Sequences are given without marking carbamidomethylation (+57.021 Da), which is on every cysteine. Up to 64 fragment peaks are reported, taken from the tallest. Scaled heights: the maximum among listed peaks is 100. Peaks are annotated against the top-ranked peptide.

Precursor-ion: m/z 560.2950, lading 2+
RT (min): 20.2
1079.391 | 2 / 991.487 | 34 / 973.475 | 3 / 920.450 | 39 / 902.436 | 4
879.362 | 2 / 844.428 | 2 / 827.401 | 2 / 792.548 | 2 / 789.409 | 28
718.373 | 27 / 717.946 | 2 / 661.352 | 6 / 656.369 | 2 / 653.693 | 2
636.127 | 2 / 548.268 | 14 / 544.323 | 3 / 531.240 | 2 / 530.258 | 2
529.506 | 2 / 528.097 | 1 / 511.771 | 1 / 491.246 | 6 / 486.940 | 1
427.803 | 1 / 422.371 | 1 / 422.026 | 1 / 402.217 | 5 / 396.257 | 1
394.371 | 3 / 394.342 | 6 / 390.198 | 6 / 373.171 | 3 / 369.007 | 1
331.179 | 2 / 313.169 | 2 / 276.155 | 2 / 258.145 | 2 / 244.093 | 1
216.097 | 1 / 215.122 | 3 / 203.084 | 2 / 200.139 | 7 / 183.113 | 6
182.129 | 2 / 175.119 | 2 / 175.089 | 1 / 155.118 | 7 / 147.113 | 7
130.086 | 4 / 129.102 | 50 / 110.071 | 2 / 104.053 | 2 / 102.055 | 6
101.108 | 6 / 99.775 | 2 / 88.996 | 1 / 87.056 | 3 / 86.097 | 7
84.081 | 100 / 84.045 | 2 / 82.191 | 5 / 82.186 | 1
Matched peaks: 147.113 = y1 +K; 276.155 = y2 +E; 390.198 = y3 +N; 491.246 = y4 +T; 548.268 = y5 +G; 661.352 = y6 +L; 718.373 = y7 +G; 789.409 = y8 +A; 920.450 = y9 +M; 991.487 = y10 +A; 200.139 = b2 +KA; 331.179 = b3 +M; 402.217 = b4 +A; 844.428 = b9; 973.475 = b10 +E; 129.102 = y1-H2O; 130.086 = y1-NH3; 258.145 = y2-H2O; 373.171 = y3-NH3; 530.258 = y5-H2O; 531.240 = y5-NH3; 902.436 = y9-H2O; 182.129 = b2-H2O; 183.113 = b2-NH3; 313.169 = b3-H2O; 827.401 = b9-NH3; 101.108 = a1; 175.089 = internal AM-CO; 203.084 = internal AM; 216.097 = internal TN; 244.093 = internal NE; 84.045 = E-H2O immonium; 84.081 = K-NH3 immonium; 86.097 = L/I immonium; 87.056 = N immonium; 102.055 = E immonium; 104.053 = M immonium
Sequence: KAMAGLGTNEK (confidence 0.99)
Modified residues: none
Molecular formula: C46H82N14O16S
Calculated monoisotopic mass: 1118.5754 Da
Error: +0.0 ppm
Explained intensity: 87%
Bonds covered: 10 of 10
Protein match: Annexin (G4VI63)
Location: 194-204
Taxon: Schistosoma mansoni
Measured neutral mass: 1118.575 Da

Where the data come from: Sample origin: Schistosoma mansoni. Adult worms perfused from mice at 45 days, fixed in RNAlater, microdissected; sonicated, RapiGest denaturation, reduction/alkylation, trypsin digestion; nano-LC-MS/MS DDA on Q Exactive HF, Orbitrap Fusion (CID/HCD) or Q Exactive (geLC). Recorded for this sample: material: esophageal fragment; time: adult, 45 days after mouse infection. Proteolysis was carried out with trypsin.